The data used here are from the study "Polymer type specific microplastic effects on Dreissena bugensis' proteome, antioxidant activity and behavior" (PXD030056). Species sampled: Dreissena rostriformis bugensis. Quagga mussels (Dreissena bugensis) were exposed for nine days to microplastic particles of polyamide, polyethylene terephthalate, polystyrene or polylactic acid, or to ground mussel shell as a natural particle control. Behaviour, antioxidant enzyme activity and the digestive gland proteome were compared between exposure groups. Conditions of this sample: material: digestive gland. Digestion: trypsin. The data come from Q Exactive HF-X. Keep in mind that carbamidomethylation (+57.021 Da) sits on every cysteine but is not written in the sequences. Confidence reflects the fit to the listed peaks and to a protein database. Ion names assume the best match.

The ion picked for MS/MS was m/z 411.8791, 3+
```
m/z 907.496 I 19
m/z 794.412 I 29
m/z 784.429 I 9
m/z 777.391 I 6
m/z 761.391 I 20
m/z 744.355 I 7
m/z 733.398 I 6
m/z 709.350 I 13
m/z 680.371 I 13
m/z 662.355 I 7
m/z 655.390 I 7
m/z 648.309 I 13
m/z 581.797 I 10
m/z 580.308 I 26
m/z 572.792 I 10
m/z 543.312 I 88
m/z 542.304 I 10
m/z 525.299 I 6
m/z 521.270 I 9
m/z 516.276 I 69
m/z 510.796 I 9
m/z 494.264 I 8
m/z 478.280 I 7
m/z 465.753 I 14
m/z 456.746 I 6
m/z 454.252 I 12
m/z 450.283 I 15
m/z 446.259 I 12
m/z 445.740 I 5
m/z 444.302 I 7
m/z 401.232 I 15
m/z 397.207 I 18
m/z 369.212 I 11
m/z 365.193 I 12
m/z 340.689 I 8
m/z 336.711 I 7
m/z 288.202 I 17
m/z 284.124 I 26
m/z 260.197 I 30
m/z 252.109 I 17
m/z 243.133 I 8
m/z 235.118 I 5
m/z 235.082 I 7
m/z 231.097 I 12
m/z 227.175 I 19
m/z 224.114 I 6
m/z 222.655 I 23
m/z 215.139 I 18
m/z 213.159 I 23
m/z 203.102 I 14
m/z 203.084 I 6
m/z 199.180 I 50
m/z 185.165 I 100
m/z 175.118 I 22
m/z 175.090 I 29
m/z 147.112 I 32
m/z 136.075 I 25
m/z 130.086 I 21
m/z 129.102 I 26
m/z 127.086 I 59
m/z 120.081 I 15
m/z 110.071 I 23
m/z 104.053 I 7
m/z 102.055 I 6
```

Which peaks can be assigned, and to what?
y1 at 175.118, y2 at 288.202, y3 at 444.302, y3++ at 222.655, y5++ at 336.711, y6++ at 401.232, y7++ at 465.753, y8++ at 516.276, y9++ at 581.797, b2 at 203.084, y4-NH3 at 542.304, y5-NH3 at 655.390, y6-NH3 at 784.429, y7-H2O++ at 456.746, y9-H2O++ at 572.792, a2 at 175.090, imm E at 102.055, imm M at 104.053

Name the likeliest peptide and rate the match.
AMTEEIDRLR
Estimated probability: 99%
Alternatives: none found

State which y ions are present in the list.
y1, y2, y3, y5, y6, y7, y8 and y9.